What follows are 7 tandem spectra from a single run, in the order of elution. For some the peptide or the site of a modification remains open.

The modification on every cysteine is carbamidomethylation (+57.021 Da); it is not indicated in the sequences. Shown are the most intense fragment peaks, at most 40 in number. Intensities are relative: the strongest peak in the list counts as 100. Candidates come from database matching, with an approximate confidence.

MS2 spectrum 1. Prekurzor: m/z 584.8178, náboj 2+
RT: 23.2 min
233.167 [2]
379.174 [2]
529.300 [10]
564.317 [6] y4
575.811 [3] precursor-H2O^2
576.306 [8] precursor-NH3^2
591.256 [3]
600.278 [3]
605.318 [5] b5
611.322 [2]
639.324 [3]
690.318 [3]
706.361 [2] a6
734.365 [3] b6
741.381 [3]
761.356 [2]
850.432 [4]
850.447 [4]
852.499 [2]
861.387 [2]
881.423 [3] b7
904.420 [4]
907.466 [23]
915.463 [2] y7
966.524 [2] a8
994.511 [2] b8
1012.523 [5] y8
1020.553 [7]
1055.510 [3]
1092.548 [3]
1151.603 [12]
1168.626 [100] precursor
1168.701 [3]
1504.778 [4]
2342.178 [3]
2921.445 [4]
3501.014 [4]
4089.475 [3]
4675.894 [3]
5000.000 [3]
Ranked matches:
1) RPHVDEFLR (0.90)

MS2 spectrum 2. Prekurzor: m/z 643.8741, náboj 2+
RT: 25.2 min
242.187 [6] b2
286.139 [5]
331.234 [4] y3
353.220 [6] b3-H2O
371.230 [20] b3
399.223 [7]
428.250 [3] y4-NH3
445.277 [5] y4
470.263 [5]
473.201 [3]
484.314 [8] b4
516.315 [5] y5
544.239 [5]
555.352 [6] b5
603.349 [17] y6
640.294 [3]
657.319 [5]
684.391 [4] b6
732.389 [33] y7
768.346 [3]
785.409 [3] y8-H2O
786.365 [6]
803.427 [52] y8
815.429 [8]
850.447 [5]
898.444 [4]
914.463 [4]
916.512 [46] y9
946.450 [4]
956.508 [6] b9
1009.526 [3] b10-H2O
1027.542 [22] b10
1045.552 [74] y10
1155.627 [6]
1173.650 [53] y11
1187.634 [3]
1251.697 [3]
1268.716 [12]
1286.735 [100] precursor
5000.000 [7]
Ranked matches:
1) LKELAESANAIK (0.99)

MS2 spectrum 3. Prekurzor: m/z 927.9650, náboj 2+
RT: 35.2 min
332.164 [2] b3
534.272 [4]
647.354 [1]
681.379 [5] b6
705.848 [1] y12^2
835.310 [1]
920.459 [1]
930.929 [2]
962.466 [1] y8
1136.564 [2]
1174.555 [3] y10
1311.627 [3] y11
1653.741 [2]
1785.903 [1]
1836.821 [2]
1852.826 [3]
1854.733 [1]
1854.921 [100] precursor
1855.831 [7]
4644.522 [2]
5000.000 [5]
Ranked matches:
1) LSMLVHPDKNPTMTDR (0.90)

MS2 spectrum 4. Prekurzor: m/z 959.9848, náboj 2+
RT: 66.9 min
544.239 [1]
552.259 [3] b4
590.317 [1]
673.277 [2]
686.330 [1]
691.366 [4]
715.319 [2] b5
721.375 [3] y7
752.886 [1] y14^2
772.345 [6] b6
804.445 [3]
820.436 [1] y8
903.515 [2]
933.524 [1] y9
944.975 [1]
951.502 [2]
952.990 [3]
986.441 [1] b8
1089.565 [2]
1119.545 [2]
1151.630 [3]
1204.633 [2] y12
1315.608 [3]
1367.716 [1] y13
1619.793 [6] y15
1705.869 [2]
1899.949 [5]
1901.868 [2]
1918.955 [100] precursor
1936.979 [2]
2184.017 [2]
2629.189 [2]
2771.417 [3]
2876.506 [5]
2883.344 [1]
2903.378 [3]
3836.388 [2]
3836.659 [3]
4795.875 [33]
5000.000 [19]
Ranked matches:
1) WIDHYGDVLVESSLGTK (0.90)

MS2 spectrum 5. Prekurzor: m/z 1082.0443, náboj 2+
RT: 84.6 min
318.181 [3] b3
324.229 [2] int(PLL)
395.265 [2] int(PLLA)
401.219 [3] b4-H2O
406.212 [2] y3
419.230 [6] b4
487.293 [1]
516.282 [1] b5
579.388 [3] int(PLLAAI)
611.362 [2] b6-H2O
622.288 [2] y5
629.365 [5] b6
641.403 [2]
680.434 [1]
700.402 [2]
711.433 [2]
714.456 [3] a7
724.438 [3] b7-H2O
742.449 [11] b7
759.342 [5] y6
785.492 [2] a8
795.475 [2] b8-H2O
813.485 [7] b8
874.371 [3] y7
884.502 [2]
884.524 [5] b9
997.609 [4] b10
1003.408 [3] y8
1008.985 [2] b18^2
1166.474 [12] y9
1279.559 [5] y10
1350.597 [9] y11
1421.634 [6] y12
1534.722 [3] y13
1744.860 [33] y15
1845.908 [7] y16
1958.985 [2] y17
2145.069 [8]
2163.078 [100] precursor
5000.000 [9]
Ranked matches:
1) FGLTPLLAAIYEDHTDCVK (0.99)

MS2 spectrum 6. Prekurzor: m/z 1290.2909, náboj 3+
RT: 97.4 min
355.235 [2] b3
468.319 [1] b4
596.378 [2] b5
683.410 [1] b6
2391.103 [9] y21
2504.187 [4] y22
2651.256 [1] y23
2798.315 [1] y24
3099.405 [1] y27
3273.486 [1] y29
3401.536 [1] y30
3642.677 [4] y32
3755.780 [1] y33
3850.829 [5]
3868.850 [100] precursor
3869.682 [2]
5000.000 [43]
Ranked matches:
1) ILQIQSSGDEFFLPDNEDAFWHDLQVATGGSYIR (0.90)

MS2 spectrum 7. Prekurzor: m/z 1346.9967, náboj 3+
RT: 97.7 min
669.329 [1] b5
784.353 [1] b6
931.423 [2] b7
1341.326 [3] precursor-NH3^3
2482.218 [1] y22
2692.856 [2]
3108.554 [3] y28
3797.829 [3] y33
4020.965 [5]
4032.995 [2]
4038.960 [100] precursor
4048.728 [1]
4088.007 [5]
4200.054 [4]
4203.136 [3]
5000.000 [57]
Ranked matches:
1) LQTYYDFPSETLVLEISDIWPHDAGNYTVIAENPK (0.60)

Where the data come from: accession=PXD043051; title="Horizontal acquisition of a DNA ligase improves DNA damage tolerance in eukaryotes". The sample analysed here came from Adineta vaga. Sample details: material: whole animal soluble protein extract. Protease: trypsin. Instrument used: timsTOF Pro.